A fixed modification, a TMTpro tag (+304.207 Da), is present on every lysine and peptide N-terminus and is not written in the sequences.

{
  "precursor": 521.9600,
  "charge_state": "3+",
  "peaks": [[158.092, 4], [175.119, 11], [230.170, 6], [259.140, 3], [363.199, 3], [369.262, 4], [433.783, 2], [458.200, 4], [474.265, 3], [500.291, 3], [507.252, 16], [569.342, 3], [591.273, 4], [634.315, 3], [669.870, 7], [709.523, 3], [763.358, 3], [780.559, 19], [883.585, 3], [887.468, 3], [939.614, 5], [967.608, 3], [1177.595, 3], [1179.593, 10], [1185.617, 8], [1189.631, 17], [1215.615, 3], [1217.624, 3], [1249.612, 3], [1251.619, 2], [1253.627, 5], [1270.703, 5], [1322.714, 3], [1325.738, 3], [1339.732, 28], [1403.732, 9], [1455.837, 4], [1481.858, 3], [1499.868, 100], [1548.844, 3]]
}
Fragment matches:
158.092	y1-NH3
175.119	y1
259.140	y2-NH3
363.199	y3
369.262	b1^2+
433.783	b2^2+
634.315	y6-CH4SO
709.523	a1
763.358	y7-CH4SO
939.614	a3
967.608	b3
1270.703	b6-H2O
Best hit: KETM[Oxidation]SSTR
Chance of being right: 90%
Bonds covered: 5 of 7 | Protein: Receptor-type tyrosine-protein phosphatase mu (Ptprm, P28828) | Position in protein: 774-781 | Organism: Mus musculus

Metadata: Biological source: Mus musculus. Sample conditions: strain: C57BL/6J; genotype: wild type; mixed in run: ages 6, 15, 24 and 30 months. enzyme=trypsin. Recorded on Orbitrap Fusion Lumos.